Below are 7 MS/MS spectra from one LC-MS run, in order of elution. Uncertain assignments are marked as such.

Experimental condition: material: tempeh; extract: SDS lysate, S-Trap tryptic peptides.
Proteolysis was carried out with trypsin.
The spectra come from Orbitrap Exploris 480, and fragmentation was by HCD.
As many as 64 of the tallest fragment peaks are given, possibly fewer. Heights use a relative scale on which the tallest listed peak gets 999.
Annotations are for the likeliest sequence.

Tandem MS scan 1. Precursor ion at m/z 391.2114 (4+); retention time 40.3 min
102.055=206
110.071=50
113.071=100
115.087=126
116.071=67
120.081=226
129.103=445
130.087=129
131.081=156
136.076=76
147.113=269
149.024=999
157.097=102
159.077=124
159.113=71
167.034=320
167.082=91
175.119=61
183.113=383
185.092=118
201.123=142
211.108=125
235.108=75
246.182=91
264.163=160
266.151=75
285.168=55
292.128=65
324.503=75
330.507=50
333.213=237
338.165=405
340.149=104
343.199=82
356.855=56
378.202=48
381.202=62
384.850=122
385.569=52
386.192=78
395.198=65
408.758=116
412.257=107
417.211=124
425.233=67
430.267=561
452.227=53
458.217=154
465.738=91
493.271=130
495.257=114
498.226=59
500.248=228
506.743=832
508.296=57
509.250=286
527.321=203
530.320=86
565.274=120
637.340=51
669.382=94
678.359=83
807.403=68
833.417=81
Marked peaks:
- y(1), 147.113
- y(2), 246.182
- y(3), 333.213
- y(4), 430.267
- y(5), 527.321
- y(5)^2, 264.163
- y(1)-H2O, 129.103
- y(1)-NH3, 130.087
- y(4)-H2O, 412.257
- b(2)-H2O, 211.108
- b(3)-H2O, 340.149
- b(7)-H2O, 833.417
- b(7)-H2O^2, 417.211
- b(8)-H2O^2, 465.738
- b(9)-H2O^2, 509.250
- a(1), 102.055
- a(2), 201.123
- imm(H), 110.071
Peptide candidates:
1. EVELKHDPSPPSVK 0.90
Modified residues: none; Chemical formula: C69H112N18O23; Precursor mass error: +1.1 ppm; Bonds covered: 5 of 13; Order not fixed by the main ion series: E1-S9

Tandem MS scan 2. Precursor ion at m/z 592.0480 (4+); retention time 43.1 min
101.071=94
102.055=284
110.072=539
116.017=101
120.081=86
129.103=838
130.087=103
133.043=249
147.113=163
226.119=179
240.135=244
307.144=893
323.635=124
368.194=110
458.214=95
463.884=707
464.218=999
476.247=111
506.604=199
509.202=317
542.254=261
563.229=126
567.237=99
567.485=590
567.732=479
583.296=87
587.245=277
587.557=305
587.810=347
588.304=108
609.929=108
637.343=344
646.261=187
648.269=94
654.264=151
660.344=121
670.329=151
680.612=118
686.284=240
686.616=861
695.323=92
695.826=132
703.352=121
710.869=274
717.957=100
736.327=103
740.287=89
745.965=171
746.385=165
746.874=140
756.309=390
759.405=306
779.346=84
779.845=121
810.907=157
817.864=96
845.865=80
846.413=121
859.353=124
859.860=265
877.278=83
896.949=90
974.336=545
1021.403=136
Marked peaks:
- y(4), 476.247
- y(6)^2, 368.194
- y(12)^2, 660.344
- y(13)^2, 710.869
- y(14)^2, 746.385
- y(15)^2, 810.907
- y(16)^2, 846.413
- y(17)^2, 896.949
- y(19)^3, 670.329
- y(20)^3, 703.352
- b(2)-H2O, 240.135
- b(9)-H2O^2, 464.218
- a(1), 102.055
Peptide candidates:
1. EKVSETAEATANKAAEMKEATR 0.90
Modified residues: none; Chemical formula: C96H165N29O38S; Precursor mass error: +1.6 ppm; Bonds covered: 10 of 21; Order not fixed by the main ion series: E1-K2, S4-E5, A11-E16, M17-K18, E19-R22

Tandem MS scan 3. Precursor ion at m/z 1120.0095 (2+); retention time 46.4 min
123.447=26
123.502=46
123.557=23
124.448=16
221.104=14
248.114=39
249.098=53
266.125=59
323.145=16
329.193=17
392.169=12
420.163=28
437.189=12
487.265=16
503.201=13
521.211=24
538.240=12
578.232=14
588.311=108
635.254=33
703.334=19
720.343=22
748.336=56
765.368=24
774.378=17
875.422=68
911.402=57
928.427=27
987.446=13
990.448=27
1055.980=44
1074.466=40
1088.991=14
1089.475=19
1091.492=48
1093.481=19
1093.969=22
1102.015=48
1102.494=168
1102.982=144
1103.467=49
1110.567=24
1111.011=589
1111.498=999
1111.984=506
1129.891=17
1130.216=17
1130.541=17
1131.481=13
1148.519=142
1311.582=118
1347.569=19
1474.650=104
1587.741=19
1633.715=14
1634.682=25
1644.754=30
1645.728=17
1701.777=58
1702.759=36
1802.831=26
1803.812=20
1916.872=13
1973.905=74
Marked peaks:
- y(3), 329.193
- y(5), 487.265
- y(6), 588.311
- y(7), 703.334
- y(8), 774.378
- y(9), 875.422
- y(10), 990.448
- y(13), 1311.582
- y(14), 1474.650
- y(15), 1587.741
- y(16), 1644.754
- y(17), 1701.777
- y(18), 1802.831
- y(19), 1916.872
- y(20), 1973.905
- y(20)^2, 987.446
- y(21)^2, 1055.980
- b(2), 266.125
- b(3), 323.145
- b(4), 437.189
- b(5), 538.240
- b(8), 765.368
- b(9), 928.427
- b(10), 1091.492
- b(11), 1148.519
- b(2)-H2O, 248.114
- b(2)-NH3, 249.098
- b(4)-NH3, 420.163
- b(5)-NH3, 521.211
- b(6)-NH3, 578.232
- b(7)-NH3, 635.254
- b(8)-NH3, 748.336
- b(9)-NH3, 911.402
- b(10)-NH3, 1074.466
- b(11)-NH3, 1131.481
- b(13)-NH3, 1347.569
- b(16)-H2O, 1633.715
- b(16)-NH3, 1634.682
- precursor-H2O^2, 1111.011
- precursor-NH3^2, 1111.498
Peptide candidates:
1. QHGNTGGLYYGTDTADTGTGPR 0.99
Modified residues: none; Chemical formula: C93H139N29O36; Precursor mass error: +4.8 ppm; Bonds covered: 18 of 21; Order not fixed by the main ion series: G18-T19, G20-R22

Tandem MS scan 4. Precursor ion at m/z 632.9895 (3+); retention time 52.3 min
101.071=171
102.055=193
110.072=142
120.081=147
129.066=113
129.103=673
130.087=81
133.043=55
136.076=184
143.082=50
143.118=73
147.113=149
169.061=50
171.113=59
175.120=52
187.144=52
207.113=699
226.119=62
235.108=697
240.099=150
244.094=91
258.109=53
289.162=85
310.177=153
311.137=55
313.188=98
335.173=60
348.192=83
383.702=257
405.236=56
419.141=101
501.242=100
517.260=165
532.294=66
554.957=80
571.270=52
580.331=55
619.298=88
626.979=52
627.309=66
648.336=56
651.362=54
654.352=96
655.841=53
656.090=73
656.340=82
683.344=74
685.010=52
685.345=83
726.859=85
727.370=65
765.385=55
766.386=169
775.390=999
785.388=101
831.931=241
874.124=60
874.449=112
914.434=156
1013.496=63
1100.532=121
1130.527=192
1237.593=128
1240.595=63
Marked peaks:
- y(1), 147.113
- y(2), 310.177
- y(6), 654.352
- y(7), 785.388
- y(8), 914.434
- y(9), 1013.496
- y(10), 1100.532
- y(11), 1237.593
- y(11)^2, 619.298
- y(12)^2, 683.344
- y(13)^2, 726.859
- y(14)^2, 775.390
- y(14)^3, 517.260
- y(15)^2, 831.931
- y(15)^3, 554.957
- b(2), 235.108
- b(3), 348.192
- y(1)-H2O, 129.103
- y(1)-NH3, 130.087
- y(14)-H2O^2, 766.386
- a(2), 207.113
- precursor-NH3^3, 627.309
- internal AV-CO, 143.118
- internal AV, 171.113
- internal PSK, 313.188
- imm(E), 102.055
- imm(H), 110.072
- imm(F), 120.081
- imm(Y), 136.076
Peptide candidates:
1. SFLPSKHSVEMSSAVYK 0.99
Modified residues: none; Chemical formula: C85H133N21O26S; Precursor mass error: +0.8 ppm; Bonds covered: 12 of 16; Order not fixed by the main ion series: S1-F2, S12-V15

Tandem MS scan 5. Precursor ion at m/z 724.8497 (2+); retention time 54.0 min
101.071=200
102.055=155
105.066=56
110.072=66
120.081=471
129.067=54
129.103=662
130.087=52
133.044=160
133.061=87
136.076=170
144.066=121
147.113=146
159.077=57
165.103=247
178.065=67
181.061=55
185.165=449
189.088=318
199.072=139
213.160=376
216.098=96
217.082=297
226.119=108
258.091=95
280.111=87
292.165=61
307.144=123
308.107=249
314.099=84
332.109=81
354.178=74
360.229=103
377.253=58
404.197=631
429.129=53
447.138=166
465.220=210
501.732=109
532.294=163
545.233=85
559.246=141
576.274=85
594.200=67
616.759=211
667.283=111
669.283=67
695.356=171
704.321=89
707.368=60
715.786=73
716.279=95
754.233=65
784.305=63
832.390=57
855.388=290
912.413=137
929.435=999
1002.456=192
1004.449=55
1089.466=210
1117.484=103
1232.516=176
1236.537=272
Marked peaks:
- y(1), 147.113
- y(6), 704.321
- y(7), 832.390
- y(8), 929.435
- y(8)^2, 465.220
- y(9), 1089.466
- y(9)^2, 545.233
- y(10), 1236.537
- b(2), 213.160
- b(3), 360.229
- y(1)-H2O, 129.103
- y(1)-NH3, 130.087
- y(8)-NH3, 912.413
- a(2), 185.165
- internal PQQ, 354.178
- internal PQQAED, 669.283
- imm(Q), 101.071
- imm(E), 102.055
- imm(F), 120.081
- imm(C(cam)), 133.044
Peptide candidates:
1. LVFC[+57.0215]PQQAEDNK 0.99
Modified residues: carbamidomethylation on C4; Chemical formula: C62H97N17O21S; Precursor mass error: +5.7 ppm; Bonds covered: 6 of 11; Order not fixed by the main ion series: L1-V2, Q7-N11

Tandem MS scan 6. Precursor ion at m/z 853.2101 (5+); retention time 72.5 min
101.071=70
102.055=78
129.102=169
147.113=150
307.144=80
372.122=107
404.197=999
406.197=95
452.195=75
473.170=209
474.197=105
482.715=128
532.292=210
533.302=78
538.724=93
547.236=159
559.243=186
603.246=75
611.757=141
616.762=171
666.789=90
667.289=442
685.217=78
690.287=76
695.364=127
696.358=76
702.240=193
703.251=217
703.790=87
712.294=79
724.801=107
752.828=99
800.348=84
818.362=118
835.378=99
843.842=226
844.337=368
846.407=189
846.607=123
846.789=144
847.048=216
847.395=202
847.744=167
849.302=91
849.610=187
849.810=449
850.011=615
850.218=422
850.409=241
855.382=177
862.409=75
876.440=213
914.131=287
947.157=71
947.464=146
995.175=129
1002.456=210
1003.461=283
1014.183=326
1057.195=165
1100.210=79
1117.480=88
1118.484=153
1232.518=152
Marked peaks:
- y(15)^2, 862.409
- y(23)^3, 876.440
- y(24)^3, 914.131
- y(25)^3, 947.157
- y(27)^3, 995.175
- y(28)^3, 1014.183
- y(29)^3, 1057.195
- y(30)^3, 1100.210
- b(7), 835.378
- b(8)^2, 482.715
- b(9)^2, 547.236
- b(10)^2, 611.757
- b(13)^2, 712.294
- b(15)^2, 818.362
- b(6)-NH3, 690.287
- b(8)-NH3^2, 474.197
- b(9)-NH3^2, 538.724
- b(10)-NH3^2, 603.246
- b(13)-NH3^2, 703.790
- b(14)-H2O^2, 752.828
- a(1), 101.071
- precursor-H2O^5, 849.610
- precursor-NH3^5, 849.810
- imm(E), 102.055
- precursor-NH3^5+i, 850.011
- precursor-NH3^5+2i, 850.218
Peptide candidates:
1. QGQHQQQEEEGGSVLSGFSKHFLAQSFNTNEDTAEKLR 0.60

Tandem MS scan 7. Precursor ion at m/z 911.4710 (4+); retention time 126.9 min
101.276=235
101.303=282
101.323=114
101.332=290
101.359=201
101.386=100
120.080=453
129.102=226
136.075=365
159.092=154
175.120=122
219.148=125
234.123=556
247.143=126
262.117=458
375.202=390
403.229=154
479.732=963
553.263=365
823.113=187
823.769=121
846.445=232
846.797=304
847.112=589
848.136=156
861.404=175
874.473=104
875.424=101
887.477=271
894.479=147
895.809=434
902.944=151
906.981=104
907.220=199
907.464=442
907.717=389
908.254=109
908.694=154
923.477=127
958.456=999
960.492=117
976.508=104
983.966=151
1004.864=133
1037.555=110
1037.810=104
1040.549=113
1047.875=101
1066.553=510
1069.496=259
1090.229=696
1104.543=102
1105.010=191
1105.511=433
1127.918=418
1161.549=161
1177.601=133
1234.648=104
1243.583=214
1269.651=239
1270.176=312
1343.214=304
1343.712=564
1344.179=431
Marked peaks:
- y(1), 175.120
- y(3), 403.229
- y(8), 861.404
- y(9), 958.456
- y(9)^2, 479.732
- y(10), 1105.511
- y(10)^2, 553.263
- y(24)^3, 923.477
- y(28)^3, 1066.553
- y(29)^3, 1090.229
- y(30)^3, 1127.918
- b(2), 262.117
- b(3), 375.202
- b(8), 875.424
- b(12), 1343.712
- b(20)^2, 1177.601
- b(21)^3, 823.113
- b(22)^2, 1269.651
- b(22)^3, 846.797
- b(23)^2, 1343.214
- b(23)^3, 895.809
- b(18)-NH3^2, 1040.549
- a(2), 234.123
- precursor-H2O^4, 906.981
- precursor-NH3^4, 907.220
- imm(F), 120.080
- precursor-NH3^4+i, 907.464
- precursor-NH3^4+2i, 907.717
Peptide candidates:
1. NFLAGEKDNVVRQIERQVQELAFPGSAQDVER 0.90
Modified residues: none; Chemical formula: C157H252N48O52; Precursor mass error: -0.0 ppm; Bonds covered: 12 of 31; Order not fixed by the main ion series: N1-F2, G5-D8, N9-R12, Q13-E20, G25-D29, V30-E31